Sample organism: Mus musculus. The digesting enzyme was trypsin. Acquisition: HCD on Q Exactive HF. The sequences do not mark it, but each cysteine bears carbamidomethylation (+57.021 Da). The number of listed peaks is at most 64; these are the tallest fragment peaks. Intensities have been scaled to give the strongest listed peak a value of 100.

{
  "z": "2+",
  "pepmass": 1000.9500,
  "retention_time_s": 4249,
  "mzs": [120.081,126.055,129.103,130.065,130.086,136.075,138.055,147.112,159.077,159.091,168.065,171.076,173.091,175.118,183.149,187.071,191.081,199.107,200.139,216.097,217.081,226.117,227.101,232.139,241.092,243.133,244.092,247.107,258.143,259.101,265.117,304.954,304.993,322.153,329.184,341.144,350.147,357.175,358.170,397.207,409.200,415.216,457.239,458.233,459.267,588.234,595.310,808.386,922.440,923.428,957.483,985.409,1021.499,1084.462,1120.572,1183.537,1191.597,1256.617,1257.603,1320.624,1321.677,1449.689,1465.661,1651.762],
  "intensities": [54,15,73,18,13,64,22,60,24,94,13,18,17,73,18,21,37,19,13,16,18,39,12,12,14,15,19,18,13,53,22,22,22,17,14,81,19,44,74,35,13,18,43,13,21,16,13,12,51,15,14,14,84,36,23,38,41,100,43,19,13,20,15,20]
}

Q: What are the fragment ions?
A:
mz,ion
120.081,F immonium
136.075,Y immonium
159.091,W immonium
175.118,y1
232.139,y2
322.153,a2
350.147,b2
459.267,y4
808.386,y7
922.440,y8
1021.499,y9
1120.572,y10
1191.597,y11
1449.689,y13
1651.762,y15

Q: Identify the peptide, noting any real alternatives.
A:
  YWSDEEAVVNFSDVQGR (confidence 99%)